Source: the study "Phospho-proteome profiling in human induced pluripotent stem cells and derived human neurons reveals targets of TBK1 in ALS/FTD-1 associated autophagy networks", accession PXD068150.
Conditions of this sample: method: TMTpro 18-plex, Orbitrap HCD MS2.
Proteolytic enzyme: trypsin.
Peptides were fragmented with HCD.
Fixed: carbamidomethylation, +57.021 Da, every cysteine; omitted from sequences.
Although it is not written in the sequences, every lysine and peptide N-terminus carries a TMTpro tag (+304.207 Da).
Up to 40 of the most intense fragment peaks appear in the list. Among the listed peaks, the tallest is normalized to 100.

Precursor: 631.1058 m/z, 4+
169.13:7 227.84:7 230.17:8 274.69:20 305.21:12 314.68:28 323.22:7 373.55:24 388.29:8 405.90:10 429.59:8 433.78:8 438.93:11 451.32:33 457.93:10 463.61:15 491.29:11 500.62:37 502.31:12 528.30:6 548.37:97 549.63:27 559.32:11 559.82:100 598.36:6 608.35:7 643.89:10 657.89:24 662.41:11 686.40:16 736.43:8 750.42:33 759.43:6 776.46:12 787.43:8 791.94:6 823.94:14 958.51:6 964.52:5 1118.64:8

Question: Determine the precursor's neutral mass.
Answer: From (m/z − 1.00728) × 4 we get 2520.394 Da.

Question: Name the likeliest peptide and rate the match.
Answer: KEHDPVGQM[Oxidation]VNNPK
Estimated probability: 99%
Alternatives: none

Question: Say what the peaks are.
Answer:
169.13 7 ?
227.84 7 ?
230.17 8 ?
274.69 20 y_2++
305.21 12 whole tag
314.68 28 ?
323.22 7 ?
373.55 24 b_4+++
388.29 8 ?
405.90 10 b_5+++
429.59 8 ?
433.78 8 b_2++
438.93 11 b_6+++
451.32 33 y_1+
457.93 10 b_7+++
463.61 15 ?
491.29 11 ?
500.62 37 b_8+++
502.31 12 b_3++
528.30 6 ?
548.37 97 y_2+
549.63 27 b_9+++
559.32 11 ?
559.82 100 b_4++
598.36 6 ?
608.35 7 b_5++
643.89 10 ?
657.89 24 b_6++
662.41 11 y_3+
686.40 16 b_7++
736.43 8 ?
750.42 33 b_8++
759.43 6 y_4-NH3+
776.46 12 y_4+
787.43 8 ?
791.94 6 ?
823.94 14 b_9++
958.51 6 ?
964.52 5 ?
1118.64 8 b_4+

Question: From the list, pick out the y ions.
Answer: y1, y2, y3 and y4.